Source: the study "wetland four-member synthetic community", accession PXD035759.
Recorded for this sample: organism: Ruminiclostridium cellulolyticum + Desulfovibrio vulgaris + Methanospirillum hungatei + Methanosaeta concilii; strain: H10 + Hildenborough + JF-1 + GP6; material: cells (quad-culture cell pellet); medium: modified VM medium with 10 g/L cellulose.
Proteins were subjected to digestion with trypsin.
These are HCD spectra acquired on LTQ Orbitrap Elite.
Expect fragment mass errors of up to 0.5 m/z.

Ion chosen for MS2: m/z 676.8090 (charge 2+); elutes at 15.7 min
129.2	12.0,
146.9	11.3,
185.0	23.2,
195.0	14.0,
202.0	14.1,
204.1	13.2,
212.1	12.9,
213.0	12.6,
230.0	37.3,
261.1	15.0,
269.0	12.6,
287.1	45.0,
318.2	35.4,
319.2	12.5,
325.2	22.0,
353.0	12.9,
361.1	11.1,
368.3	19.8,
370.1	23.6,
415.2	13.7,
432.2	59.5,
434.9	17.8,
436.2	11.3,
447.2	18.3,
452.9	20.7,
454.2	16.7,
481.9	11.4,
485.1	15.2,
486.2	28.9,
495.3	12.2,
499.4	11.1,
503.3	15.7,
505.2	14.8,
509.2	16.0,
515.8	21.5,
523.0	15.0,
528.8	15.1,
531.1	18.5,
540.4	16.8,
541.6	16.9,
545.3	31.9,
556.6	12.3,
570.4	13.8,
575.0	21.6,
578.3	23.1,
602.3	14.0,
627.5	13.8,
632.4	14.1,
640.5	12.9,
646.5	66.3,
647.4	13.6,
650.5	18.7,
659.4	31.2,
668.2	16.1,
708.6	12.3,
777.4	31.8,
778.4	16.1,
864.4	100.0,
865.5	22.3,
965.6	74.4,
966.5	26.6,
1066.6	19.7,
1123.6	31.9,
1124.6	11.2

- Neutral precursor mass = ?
  In daltons, 1351.603, from (m/z − 1.00728) × 2.

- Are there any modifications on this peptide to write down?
  No, nothing to report.

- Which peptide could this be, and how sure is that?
  DNGTTSMTLNGGGK
Certainty: high

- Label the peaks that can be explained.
  129.2 (y1-18), 202.0 (a2), 204.1 (y2), 212.1 (b2-18), 230.0 (b2), 261.1 (y3), 269.0 (b3-18), 287.1 (b3), 318.2 (y4), 370.1 (b4-18), 415.2 (y5-17), 432.2 (y5), 545.3 (y6), 646.5 (y7), 647.4 (y7 13C), 777.4 (y8), 778.4 (y8 13C), 864.4 (y9), 865.5 (y9 13C), 965.6 (y10), 966.5 (y10 13C), 1066.6 (y11), 1123.6 (y12), 1124.6 (y12 13C)

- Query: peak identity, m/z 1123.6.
  For m/z 1123.6, the assignment is y12: the last 12 residues (GTTSMTLNGGGK), charge 1+.

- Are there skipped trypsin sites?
  No.